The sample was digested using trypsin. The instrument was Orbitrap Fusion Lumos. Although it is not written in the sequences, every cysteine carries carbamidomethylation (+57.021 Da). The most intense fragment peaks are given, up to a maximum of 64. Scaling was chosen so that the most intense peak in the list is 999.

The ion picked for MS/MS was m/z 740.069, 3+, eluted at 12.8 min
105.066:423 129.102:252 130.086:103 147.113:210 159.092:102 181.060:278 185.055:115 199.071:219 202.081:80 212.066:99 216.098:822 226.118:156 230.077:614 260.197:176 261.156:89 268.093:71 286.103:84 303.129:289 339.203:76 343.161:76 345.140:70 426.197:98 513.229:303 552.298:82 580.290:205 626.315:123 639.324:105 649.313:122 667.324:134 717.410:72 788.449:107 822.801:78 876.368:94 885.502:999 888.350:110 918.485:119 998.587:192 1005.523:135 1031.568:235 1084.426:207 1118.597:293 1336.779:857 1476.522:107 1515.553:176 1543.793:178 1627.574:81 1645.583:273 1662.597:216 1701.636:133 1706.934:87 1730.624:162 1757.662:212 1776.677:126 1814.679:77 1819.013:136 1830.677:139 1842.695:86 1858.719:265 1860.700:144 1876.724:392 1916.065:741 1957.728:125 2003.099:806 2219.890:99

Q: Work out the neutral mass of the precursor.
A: Result 2217.185 Da; calc: (m/z − 1.00728) × 3.

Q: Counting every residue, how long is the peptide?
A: 20 amino acid residues.

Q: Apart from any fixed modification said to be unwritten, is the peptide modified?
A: The answer is no.

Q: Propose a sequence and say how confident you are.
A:
1. SQSPLMTHPQILPATQDILK (prob. 0.99)

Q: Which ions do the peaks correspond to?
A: y1-H2O = 129.102 | y1-NH3 = 130.086 | y1 = 147.113 | b2-NH3 = 199.071 | b2 = 216.098 | internal PQ = 226.118 | y2 = 260.197 | b3-NH3 = 286.103 | b3 = 303.129 | internal PQI = 339.203 | internal TQD = 345.140 | internal PATQD = 513.229 | internal PLMTH = 580.290 | internal PATQDI = 626.315 | y6 = 717.410 | y7 = 788.449 | y8 = 885.502 | y9 = 998.587 | y12 = 1336.779 | y16 = 1819.013 | y17 = 1916.065 | y18 = 2003.099